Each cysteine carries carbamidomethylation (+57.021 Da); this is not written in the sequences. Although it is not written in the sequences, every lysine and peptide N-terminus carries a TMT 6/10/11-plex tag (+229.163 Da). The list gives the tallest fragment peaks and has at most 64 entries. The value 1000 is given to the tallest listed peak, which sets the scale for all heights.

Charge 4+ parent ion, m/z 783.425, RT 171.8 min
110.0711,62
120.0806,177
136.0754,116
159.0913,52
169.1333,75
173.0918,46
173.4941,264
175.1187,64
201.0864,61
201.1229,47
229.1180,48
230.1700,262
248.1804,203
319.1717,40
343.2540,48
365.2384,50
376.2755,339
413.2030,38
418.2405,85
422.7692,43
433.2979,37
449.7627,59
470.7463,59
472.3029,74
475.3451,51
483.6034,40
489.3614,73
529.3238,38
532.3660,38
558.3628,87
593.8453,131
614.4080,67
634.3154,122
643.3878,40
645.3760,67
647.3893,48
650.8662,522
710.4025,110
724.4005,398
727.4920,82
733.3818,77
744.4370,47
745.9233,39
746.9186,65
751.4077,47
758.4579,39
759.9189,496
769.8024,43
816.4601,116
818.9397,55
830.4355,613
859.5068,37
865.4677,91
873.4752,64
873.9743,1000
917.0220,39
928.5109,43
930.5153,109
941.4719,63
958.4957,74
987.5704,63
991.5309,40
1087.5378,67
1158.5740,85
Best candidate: QKEVNENFAIDLIAEQPVSEVGSR, probability 99%
Modifications: only the fixed ones; Formula: C131[13C]8H226N34[15N]2O45; Intensity explained: 66%; Cleavages seen: 19 of 23; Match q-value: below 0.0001; Order not shown by the fragments: Q1-E3, S19-E20, G22-S23
Matched peaks:
mz,ion
120.0806,F immonium
173.0918,int(AE-28)
175.1187,y1
201.0864,int(AE)
201.1229,int(EV-28)
229.1180,int(EV)
230.1700,cleaved tag
319.1717,y3
413.2030,int(PVSE)
418.2405,y4
422.7692,b3^2+
470.7463,y9-18^2+
472.3029,b4^2+
529.3238,b5^2+
593.8453,b6^2+
634.3154,y6
650.8662,b7^2+
724.4005,b8^2+
733.3818,y7
751.4077,b9-17^2+
759.9189,b9^2+
816.4601,b10^2+
830.4355,y8
865.4677,b11-17^2+
873.9743,b11^2+
930.5153,b12^2+
941.4719,y9-17
958.4957,y9
1087.5378,y10
1158.5740,y11

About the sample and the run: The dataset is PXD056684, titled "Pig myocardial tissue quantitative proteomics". Source species: Sus scrofa domesticus. The sample: strain: Large White; material: myocardial tissue. Proteins were digested with trypsin. The instrument in this experiment was Orbitrap Fusion; ions were fragmented by HCD.